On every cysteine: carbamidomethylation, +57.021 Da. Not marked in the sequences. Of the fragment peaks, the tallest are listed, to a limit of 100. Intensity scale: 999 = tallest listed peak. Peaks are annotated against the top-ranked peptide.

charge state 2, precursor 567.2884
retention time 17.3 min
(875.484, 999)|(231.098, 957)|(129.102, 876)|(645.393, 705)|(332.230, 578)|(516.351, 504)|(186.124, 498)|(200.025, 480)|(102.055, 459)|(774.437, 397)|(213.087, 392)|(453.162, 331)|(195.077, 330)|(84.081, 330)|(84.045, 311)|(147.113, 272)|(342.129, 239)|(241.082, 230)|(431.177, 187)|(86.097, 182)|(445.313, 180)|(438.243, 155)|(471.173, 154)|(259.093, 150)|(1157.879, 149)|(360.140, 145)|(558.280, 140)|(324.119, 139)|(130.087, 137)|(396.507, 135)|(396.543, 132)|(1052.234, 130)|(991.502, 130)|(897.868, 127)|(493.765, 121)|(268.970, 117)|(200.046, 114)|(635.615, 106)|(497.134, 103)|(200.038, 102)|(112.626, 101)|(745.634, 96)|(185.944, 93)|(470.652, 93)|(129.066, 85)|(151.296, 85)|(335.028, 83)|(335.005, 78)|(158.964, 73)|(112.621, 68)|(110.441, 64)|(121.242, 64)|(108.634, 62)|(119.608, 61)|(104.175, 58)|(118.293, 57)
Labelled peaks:
mz,ion
147.113,y1 +K
332.230,y3 +GK
445.313,y4 +L
516.351,y5 +A
645.393,y6 +E
774.437,y7 +E
875.484,y8 +T
438.243,y8(2+)
259.093,b2 +EE
360.140,b3 +T
129.102,y1-H2O
130.087,y1-NH3
493.765,y9-H2O(2+)
241.082,b2-H2O
342.129,b3-H2O
471.173,b4-H2O
102.055,a1
231.098,a2
558.280,p-H2O(2+)
186.124,int GK
431.177,int TEEA
84.045,Imm-E-H2O
84.081,Imm-K-NH3
86.097,Imm-L/I
Top hit: EETEEALGKK (near certain, 99%)
Modified residues: none
Elemental formula: C47H80N12O20
Calculated mass: 1132.5612 Da
Mass error: +0.9 ppm
Cleavages seen: 7 of 9
Precursor neutral mass: 1132.562 Da
Peptide ends: one end was not made by the enzyme

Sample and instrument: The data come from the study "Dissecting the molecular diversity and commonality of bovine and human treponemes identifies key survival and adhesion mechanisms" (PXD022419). Conditions of this sample: organism: Treponema phagedenis; material: cell pellet. Proteolysis: trypsin. Mass spectrometer used: Q Exactive.